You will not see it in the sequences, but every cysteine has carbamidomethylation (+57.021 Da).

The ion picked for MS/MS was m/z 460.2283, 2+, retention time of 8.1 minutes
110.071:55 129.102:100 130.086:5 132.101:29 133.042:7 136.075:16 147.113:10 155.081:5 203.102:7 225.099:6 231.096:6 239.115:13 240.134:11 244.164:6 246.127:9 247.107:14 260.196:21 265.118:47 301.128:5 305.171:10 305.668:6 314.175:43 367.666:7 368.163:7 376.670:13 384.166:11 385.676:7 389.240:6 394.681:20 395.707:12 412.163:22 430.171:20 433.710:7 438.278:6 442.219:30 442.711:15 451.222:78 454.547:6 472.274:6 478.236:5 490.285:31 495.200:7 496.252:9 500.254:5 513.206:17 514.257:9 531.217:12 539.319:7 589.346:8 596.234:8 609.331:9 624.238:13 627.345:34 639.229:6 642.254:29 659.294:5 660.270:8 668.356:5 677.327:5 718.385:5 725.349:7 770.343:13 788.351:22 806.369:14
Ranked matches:
1) EYHTEKL 99%
Modified residues: none | Formula: C41H62N10O14 | Matched intensity: 60% | Bonds covered: 6 of 6 | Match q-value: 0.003 | Source protein: Fibrinogen alpha chain (FGA, P02671) | Location: 427-433 | Organism: Homo sapiens | Peptide ends: one end was not made by the enzyme
Peaks accounted for: {"H immonium": 110.07, "y1": 132.10, "Y immonium": 136.08, "internal-TE-CO": 203.10, "internal-TE": 231.10, "internal-HT": 239.12, "y2": 260.20, "a2": 265.12, "internal-YH": 301.13, "y5-H2O++": 305.17, "y5++": 314.18, "b6-H2O++": 385.68, "y3": 389.24, "b6++": 394.68, "y6++": 395.71, "b3-H2O": 412.16, "b3": 430.17, "parent-H2O++": 451.22, "y4-H2O": 472.27, "y4": 490.29, "internal-HTEK": 496.25, "b4-H2O": 513.21, "b4": 531.22, "y5-H2O": 609.33, "y5": 627.35, "b5-H2O": 642.25, "b6-H2O": 770.34, "b6": 788.35}

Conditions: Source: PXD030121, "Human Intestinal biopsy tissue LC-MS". The biological material was derived from Homo sapiens. Sample details: material: colon biopsy tissue; clinical group: severe ulcerative colitis; treatment: none (no infliximab history). Cleavage enzyme: trypsin. Recorded with HCD fragmentation (instrument: Orbitrap Exploris 480).